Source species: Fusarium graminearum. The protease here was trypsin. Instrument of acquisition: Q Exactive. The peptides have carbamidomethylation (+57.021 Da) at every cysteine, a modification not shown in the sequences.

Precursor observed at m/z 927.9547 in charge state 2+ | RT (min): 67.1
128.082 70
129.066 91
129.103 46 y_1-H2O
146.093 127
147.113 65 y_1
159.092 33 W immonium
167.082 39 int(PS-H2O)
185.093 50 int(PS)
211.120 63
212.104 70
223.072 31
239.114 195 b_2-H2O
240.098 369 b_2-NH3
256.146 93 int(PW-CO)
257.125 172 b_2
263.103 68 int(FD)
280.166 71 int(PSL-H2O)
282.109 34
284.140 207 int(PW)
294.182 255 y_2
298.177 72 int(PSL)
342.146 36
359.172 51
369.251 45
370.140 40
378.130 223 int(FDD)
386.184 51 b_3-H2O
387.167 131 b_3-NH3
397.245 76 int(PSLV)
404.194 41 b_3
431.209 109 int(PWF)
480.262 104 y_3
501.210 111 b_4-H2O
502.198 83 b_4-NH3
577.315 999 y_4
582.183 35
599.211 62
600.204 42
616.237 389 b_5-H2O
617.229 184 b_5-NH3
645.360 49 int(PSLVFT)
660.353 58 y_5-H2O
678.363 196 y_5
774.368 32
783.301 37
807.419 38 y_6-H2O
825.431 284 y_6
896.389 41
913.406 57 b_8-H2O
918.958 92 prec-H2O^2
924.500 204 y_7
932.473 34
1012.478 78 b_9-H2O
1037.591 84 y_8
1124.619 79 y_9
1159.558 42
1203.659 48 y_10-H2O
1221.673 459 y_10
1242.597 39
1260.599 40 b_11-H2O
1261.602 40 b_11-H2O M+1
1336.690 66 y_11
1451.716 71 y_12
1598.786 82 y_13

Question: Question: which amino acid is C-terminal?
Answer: K, that is, lysine.

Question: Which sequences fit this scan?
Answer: QQFDDPSLVFTPWFK (99%)

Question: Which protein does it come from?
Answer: Isopentenyl-diphosphate delta-isomerase IDI1 (IDI1, I1RZ92, Gibberella zeae), residues 209 to 223.

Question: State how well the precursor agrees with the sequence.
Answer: theoretical_mz=927.9567; error=-2.1 ppm.